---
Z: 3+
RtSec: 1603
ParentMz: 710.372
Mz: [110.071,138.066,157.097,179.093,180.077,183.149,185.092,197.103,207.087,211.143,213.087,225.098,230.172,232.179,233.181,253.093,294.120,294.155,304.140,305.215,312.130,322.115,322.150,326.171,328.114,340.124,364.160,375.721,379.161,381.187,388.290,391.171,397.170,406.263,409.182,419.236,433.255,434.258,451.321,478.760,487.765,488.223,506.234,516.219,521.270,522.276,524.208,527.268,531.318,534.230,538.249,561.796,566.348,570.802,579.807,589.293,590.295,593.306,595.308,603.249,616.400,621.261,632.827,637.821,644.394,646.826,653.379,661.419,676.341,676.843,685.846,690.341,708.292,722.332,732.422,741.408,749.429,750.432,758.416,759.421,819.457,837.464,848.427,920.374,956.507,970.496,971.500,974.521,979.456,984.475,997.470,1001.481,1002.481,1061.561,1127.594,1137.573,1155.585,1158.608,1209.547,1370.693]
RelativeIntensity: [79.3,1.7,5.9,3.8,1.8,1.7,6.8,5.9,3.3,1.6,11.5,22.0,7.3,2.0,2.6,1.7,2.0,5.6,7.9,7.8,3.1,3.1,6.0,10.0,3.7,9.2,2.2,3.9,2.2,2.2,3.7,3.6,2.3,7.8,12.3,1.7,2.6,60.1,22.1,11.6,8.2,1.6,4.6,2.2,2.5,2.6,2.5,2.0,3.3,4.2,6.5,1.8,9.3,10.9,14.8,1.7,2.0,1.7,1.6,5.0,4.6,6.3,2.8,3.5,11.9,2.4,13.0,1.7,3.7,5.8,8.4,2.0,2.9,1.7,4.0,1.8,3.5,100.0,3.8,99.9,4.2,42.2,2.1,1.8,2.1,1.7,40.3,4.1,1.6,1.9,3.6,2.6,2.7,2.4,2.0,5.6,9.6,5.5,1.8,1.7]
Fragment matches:
750.432 y4
759.421 b4
110.071 H immonium
434.258 b1
837.464 y5
971.500 b6
451.321 y1
225.098 int. SH
579.807 y8²⁺
653.379 y3
409.182 int. PSHS
644.394 b3
478.760 y6-H2O²⁺
213.087 int. DP
570.802 y8-H2O²⁺
326.171 int. PLD
1155.585 b8
566.348 y2
685.846 y10²⁺
487.765 y6²⁺
304.140 int. PSH-H2O
406.263 a1
305.215 intact tag
185.092 int. PS
538.249 int. PLDPD
621.261 int. PDPSHS
322.150 int. PSH
157.097 int. PS-CO
197.103 int. SH-CO
676.843 y10-H2O²⁺
1137.573 b8-H2O
1158.608 y8
616.400 a3
506.234 int. PSHSP
819.457 y5-H2O
534.230 int. PDPSH
974.521 y6
732.422 y4-H2O
375.721 y4²⁺
328.114 int. DPD
637.821 b9-H2O²⁺
207.087 int. SH-H2O
312.130 int. SHS
522.276 y7-H2O²⁺
1061.561 y7
646.826 b9²⁺
397.170 int. PDPS
956.507 y6-H2O
848.427 y13²⁺
294.120 int. SHS-H2O
690.341 b10²⁺
1127.594 a8
741.408 b4-H2O
1370.693 y10
419.236 y5²⁺
183.149 int. PL-CO
211.143 int. PL
Leading candidate: (tmtpro)-EPLDPDPSHSPSDK(tmtpro) (99%)
Mods: a TMTpro tag on the N-terminus and a TMTpro tag on K14 | Elemental formula: C80[13C]14H147N19[15N]4O32 | Intensity explained: 86% | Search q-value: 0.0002 | Species: Homo sapiens | Precursor neutral mass: 2128.094 Da | Residues whose order the peaks leave open: P2-L3, P5-D6

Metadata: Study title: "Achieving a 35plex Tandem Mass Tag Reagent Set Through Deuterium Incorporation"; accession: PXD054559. The sample was prepared from Homo sapiens. Sample details: material: cells. Digest: trypsin. Precursors were fragmented using HCD.